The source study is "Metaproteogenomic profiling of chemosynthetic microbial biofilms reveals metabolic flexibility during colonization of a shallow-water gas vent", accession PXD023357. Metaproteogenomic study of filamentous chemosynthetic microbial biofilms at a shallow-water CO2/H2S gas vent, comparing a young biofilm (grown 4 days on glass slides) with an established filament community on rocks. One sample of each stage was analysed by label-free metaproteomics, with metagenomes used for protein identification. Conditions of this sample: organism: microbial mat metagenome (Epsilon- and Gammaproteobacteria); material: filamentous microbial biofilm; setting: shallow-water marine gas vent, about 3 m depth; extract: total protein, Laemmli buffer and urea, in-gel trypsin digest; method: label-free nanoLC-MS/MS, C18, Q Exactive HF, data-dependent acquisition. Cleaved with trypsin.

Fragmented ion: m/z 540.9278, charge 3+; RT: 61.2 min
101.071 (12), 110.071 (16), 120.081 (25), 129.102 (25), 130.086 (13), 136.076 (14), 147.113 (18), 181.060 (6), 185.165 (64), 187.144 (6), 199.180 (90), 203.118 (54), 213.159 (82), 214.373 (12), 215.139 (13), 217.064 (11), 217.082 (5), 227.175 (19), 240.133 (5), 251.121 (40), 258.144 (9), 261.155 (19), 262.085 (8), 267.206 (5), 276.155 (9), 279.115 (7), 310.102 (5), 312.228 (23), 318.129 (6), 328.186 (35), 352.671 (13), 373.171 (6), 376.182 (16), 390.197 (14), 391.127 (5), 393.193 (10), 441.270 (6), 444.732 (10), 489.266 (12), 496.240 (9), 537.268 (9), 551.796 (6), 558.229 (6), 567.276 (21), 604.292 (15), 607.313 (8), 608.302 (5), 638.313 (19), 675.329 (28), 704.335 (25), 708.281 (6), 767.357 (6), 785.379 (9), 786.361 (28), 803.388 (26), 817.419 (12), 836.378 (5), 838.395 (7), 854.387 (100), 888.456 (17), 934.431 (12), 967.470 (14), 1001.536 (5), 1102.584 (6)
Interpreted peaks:
mz,ion
147.113,y1+ +K
276.155,y2+ +E
496.240,y4+ +GY
567.276,y5+ +A
704.335,y6+ +H
352.671,y6++
817.419,y7+ +I
888.456,y8+ +A
444.732,y8++
1001.536,y9+ +L
1102.584,y10+ +T
551.796,y10++
262.085,b2+ +M[+15.9949]N
391.127,b3+ +E
129.102,y1-H2O+
130.086,y1-NH3+
258.144,y2-H2O+
607.313,y11-NH3++
101.071,imm Q
110.071,imm H
136.076,imm Y
Putative peptide: M[+15.9949]NEQTLAIHAGYEK - near certain, 99%
Modified residues: oxidation on M1
Formula: C69H109N19O24S
Calculated mass: 1619.7614 Da
Precursor mass error: +0.1 ppm
Explained intensity: 23%
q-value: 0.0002
Residues whose order the peaks leave open: M1-N2, G11-Y12